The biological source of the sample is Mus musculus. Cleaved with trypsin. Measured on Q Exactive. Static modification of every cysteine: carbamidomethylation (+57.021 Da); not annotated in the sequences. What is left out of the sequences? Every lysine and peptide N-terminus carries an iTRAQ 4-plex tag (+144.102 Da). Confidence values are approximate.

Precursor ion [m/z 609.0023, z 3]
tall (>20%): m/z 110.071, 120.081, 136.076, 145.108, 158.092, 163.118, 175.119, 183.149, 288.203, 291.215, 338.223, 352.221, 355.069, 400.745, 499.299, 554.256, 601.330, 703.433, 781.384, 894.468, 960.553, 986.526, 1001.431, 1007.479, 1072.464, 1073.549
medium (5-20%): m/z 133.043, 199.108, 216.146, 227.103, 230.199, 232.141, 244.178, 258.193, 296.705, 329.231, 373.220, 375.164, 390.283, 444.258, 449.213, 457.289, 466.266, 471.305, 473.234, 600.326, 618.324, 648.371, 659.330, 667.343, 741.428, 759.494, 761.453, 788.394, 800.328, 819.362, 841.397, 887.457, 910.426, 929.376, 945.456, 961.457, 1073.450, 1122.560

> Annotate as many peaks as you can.
immonium Y (136.08) | whole tag (145.11) | y1-17 (158.09) | y1 (175.12) | b4^2 (352.22) | b5^2 (400.75) | b6^2 (466.27) | y4 (554.26) | y5 (667.34) | b4 (703.43) | y6 (781.38) | y7 (894.47) | y9 (1122.56)

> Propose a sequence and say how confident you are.
KTGQPMINLYTDR
Estimated probability: 99%
Other possibilities: n/a

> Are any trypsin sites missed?
Cleavage did not occur after K1; the total is 1.

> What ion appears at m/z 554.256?
The peak at m/z 554.256 comes from y4, that is, the last 4 residues (YTDR), charge 1+.